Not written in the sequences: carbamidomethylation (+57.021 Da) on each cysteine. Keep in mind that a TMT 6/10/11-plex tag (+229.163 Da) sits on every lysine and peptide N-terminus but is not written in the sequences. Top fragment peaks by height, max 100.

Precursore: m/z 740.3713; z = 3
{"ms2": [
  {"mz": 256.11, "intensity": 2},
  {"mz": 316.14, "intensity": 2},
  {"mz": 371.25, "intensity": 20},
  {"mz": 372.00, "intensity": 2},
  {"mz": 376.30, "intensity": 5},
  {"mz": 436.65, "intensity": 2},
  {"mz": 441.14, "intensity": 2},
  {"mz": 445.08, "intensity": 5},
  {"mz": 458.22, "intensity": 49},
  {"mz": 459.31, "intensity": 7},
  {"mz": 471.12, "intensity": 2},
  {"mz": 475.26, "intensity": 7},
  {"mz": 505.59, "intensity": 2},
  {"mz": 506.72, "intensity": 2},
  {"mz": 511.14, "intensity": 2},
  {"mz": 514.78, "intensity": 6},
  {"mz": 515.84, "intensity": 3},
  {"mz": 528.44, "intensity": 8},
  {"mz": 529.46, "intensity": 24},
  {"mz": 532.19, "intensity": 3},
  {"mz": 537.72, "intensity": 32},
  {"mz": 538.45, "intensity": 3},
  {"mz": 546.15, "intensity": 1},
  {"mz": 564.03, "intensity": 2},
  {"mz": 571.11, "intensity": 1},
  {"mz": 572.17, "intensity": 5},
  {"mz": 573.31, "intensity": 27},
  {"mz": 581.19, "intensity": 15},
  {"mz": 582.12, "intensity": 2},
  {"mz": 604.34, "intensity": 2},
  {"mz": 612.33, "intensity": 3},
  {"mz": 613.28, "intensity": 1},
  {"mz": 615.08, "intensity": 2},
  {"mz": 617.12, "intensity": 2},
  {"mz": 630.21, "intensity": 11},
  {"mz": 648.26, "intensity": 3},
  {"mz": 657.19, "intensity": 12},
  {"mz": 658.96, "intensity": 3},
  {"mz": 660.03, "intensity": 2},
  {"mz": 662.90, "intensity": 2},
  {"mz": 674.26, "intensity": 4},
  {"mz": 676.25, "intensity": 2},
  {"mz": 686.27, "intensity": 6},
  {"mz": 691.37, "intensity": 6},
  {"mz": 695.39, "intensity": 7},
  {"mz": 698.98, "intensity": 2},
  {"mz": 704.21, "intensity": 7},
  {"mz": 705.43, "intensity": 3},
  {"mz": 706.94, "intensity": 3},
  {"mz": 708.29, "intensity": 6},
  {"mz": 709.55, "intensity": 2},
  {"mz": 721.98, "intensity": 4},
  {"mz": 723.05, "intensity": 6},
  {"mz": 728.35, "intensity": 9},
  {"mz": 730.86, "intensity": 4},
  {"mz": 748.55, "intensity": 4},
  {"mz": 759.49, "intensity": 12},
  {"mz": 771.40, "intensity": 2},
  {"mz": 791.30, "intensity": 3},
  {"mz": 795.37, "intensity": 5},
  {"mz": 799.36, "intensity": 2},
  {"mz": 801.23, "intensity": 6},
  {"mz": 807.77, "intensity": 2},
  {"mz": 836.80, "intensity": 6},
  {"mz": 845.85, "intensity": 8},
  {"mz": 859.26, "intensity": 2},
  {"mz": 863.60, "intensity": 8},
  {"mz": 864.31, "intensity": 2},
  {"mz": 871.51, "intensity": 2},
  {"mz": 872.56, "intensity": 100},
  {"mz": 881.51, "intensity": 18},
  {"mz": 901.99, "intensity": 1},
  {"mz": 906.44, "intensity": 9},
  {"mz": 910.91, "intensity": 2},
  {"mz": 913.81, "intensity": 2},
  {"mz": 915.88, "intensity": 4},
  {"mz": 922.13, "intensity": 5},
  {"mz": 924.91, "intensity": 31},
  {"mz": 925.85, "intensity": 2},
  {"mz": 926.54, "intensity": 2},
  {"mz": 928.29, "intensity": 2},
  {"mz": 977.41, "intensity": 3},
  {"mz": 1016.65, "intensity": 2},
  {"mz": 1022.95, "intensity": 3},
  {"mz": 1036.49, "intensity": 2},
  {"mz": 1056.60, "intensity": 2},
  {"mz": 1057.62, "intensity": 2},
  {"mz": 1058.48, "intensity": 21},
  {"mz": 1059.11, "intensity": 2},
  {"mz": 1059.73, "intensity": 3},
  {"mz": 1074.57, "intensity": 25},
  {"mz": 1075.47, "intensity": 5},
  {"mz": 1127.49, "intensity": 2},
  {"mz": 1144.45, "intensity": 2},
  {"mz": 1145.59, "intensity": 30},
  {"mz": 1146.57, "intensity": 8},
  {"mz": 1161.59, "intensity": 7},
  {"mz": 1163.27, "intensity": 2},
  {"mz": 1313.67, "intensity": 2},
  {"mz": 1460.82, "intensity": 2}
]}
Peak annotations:
- y3, 371.25
- y4 or b2, 458.22
- y5 or y10-NH3 2+, 529.46
- y10 2+, 537.72
- y11 2+, 581.19
- y6-H2O, 612.33
- y6-H2O 13C, 613.28
- y6, 630.21
- b10 2+, 657.19
- y12 2+, 674.26
- b11 2+, 730.86
- y7, 759.49
- b12 2+, 795.37
- y16 2+ or b14 2+, 881.51
- y8, 906.44
- b15 2+, 924.91
- y10-H2O, 1056.60
- y10-H2O 13C, 1057.62
- b7, 1058.48
- y10, 1074.57
- y10 13C, 1075.47
- b8, 1145.59
- b8 13C, 1146.57
- y11, 1161.59
- b10, 1313.67
Top candidate: VEPMDAWSPAFETASPVR, 99%
Modified residues: only the fixed ones | Mass error: -0.5 ppm | Bond coverage: 7 of 17 | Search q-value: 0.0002 | Protein: Uncharacterized protein (PAPYR_3497, A0ABQ8UMQ0) | Organism: Paratrimastix pyriformis | Precursor neutral mass: 2218.092 Da

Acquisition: The sample analysed here came from Paratrimastix pyriformis. The sample: material: cells; tmt channels: differential centrifugation subcellular fractions (LOPIT). Proteolysis was carried out with trypsin. How were the spectra acquired? On Orbitrap Fusion, using CID. Fragment m/z values are accurate only to about 0.5.